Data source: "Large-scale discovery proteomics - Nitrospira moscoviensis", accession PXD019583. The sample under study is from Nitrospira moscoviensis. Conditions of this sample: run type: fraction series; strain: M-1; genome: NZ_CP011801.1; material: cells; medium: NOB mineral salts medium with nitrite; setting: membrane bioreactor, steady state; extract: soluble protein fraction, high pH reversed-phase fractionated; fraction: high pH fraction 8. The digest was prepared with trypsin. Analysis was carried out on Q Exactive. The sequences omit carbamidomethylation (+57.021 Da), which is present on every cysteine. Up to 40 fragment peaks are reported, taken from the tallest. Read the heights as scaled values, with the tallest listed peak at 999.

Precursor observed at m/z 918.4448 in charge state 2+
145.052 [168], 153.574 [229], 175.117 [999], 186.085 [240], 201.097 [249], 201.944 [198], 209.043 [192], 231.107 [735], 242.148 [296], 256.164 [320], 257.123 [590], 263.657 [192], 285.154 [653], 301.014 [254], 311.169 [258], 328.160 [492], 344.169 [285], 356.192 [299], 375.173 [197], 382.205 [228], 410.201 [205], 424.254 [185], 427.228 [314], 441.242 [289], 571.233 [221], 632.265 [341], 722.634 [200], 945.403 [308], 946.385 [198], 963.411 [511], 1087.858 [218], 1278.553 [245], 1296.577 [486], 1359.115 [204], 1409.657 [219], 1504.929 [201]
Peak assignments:
175.117: y(1) +R
963.411: y(7)
1296.577: y(10) +GYI
1409.657: y(11) +I
285.154: b(3) +VGQ
356.192: b(4) +A
427.228: b(5) +A
375.173: y(2)-H2O
945.403: y(7)-H2O
946.385: y(7)-NH3
410.201: b(5)-NH3
242.148: internal-AIG
256.164: internal-AAI
257.123: internal-GQA
328.160: internal-GQAA
571.233: internal-PTDQE
Likeliest peptide: VGQAAIGYIPTDQEW(+31.99)R
Probability correct: 0.30
Other possibilities: none found
Precursor neutral mass: 1834.875 Da